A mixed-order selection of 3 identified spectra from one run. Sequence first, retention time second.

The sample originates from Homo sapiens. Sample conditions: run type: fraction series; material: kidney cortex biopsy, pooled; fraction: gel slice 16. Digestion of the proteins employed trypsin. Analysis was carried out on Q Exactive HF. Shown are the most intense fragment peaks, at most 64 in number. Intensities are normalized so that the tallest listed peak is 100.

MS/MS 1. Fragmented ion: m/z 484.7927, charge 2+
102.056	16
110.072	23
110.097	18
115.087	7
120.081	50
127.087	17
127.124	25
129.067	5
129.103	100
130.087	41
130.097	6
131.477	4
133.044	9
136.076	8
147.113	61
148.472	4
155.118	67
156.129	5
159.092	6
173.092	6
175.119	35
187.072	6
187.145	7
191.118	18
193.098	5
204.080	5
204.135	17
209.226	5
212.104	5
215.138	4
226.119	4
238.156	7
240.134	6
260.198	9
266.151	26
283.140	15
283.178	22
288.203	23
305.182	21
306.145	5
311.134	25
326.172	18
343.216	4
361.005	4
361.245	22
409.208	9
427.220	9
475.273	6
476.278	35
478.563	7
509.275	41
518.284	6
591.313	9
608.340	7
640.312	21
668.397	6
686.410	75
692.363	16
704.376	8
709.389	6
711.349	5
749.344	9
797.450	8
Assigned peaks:
- y1, 147.11
- y2, 260.20
- y3, 361.25
- y4, 476.28
- y6, 686.41
- b1, 155.12
- b2, 283.18
- b5, 608.34
- b6, 709.39
- y1-H2O, 129.10
- y1-NH3, 130.09
- y6-H2O, 668.40
- y7-NH3, 797.45
- b2-NH3, 266.15
- b4-H2O++, 238.16
- b5-NH3, 591.31
- b6-NH3, 692.36
- a1, 127.12
- int. TL-CO, 187.15
- int. TL, 215.14
- int. QP, 226.12
- int. PLD, 326.17
- int. PLDT, 427.22
Peptide candidates:
1. [+26.0157]-KQPLDTLK | very likely
Recorded at 32.5 min

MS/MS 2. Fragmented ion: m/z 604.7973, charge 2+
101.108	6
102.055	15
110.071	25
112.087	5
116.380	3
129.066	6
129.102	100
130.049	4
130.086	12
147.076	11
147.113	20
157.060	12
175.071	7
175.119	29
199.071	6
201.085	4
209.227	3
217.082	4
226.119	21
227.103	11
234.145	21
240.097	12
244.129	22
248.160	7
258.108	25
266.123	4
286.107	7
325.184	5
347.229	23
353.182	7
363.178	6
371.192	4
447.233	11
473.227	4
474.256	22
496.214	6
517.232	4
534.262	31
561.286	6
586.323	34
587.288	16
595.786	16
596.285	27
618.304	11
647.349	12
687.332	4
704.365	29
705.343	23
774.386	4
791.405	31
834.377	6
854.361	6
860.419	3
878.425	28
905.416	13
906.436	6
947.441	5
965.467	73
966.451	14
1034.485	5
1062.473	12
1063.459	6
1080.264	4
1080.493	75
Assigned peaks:
- y1, 175.12
- y4, 447.23
- y5, 534.26
- y6, 647.35
- y7, 704.37
- y8, 791.41
- y9, 878.43
- y10, 965.47
- y11, 1080.49
- b2, 244.13
- b11, 1034.49
- y5-NH3, 517.23
- y7-NH3, 687.33
- y8-NH3, 774.39
- y9-H2O, 860.42
- y10-H2O, 947.44
- y11-H2O, 1062.47
- y11-NH3, 1063.46
- b2-H2O, 226.12
- b2-NH3, 227.10
- a1, 101.11
- prec-H2O++, 595.79
- prec-NH3++, 596.29
- int. SS-CO, 147.08
- int. SS-H2O, 157.06
- int. SS, 175.07
- imm(R-NH3), 112.09
Peptide candidates:
1. KN[+0.9840]SSSGISGSQR | near certain
Recorded at 19.0 min

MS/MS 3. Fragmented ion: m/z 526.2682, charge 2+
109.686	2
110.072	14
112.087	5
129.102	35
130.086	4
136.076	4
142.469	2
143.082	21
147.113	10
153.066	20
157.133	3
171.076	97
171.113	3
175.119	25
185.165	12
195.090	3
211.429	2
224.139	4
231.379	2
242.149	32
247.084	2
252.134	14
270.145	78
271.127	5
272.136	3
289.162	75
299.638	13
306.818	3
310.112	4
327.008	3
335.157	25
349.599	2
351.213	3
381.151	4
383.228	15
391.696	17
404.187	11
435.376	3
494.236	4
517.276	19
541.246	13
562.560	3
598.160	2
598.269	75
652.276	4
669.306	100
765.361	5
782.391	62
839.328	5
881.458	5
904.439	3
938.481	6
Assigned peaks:
- y1, 175.12
- y2, 289.16
- y3, 404.19
- y4, 541.25
- y5, 598.27
- y5++, 299.64
- y6, 669.31
- y6++, 335.16
- y7, 782.39
- y7++, 391.70
- y8, 881.46
- y9, 938.48
- b2, 171.08
- b3, 270.15
- b4, 383.23
- y2-NH3, 272.14
- y6-NH3, 652.28
- y7-NH3, 765.36
- b2-H2O, 153.07
- b3-H2O, 252.13
- a2, 143.08
- a3, 242.15
- int. GHD, 310.11
- int. AGHD, 381.15
- imm(H), 110.07
- imm(R-NH3), 112.09
Peptide candidates:
1. [+42.0106]-AGVLAGHDNR | very likely
Recorded at 25.2 min